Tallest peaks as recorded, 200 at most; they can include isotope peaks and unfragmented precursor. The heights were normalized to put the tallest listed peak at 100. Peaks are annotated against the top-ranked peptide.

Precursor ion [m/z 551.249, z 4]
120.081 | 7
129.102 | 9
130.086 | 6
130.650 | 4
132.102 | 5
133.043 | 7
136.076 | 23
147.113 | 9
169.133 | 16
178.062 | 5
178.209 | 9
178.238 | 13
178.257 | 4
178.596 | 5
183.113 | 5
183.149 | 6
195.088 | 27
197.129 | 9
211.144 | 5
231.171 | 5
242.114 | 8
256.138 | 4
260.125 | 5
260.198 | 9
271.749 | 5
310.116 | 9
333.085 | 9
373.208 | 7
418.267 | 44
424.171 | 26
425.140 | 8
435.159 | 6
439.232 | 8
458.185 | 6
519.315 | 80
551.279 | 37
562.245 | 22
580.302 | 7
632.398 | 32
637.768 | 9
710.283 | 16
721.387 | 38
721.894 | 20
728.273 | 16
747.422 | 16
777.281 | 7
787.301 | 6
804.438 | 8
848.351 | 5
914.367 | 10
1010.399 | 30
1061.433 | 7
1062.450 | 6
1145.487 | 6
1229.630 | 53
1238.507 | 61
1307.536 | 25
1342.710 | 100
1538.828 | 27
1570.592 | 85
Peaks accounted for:
m/z 147.113: y1
m/z 260.198: y2
m/z 418.267: y4
m/z 519.315: y5
m/z 632.398: y6
m/z 747.422: y7
m/z 804.438: y8
m/z 195.088: b2
m/z 310.116: b3
m/z 425.140: b4
m/z 710.283: b7
m/z 424.171: b8++
m/z 1010.399: b9
m/z 562.245: b10++
m/z 1238.507: b11
m/z 1570.592: b14
m/z 129.102: y1-H2O
m/z 130.086: y1-NH3
m/z 242.114: internal-TSA-H2O
m/z 260.125: internal-TSA
m/z 333.085: internal-DC(+57.02)G
m/z 373.208: internal-LTSA
m/z 133.043: imm. C(cam)
m/z 136.076: imm. Y
Leading candidate: GHDDLGDHYLDC(+57.02)GDLTSALK
Probability correct: 99%
Modified residues: carbamidomethylation on C12
Formula: C92H140N26O35S
Theoretical neutral mass: 2200.9695 Da
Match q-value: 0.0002
Measured neutral mass: 2200.967 Da
Stretches of unproven order: G1-H2, L5-D7, S17-A18

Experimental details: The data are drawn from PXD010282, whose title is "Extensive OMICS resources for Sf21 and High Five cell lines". Organisms in this study: Spodoptera frugiperda and Trichoplusia ni. Sample conditions: strain: High Five; material: cells; extract: tryptic peptides, high pH reversed-phase prefractionated; method: MaxQuant Andromeda peak list, HCD FTMS. The digesting enzyme was trypsin. Charge deconvolution was applied to those fragments whose charge was readable.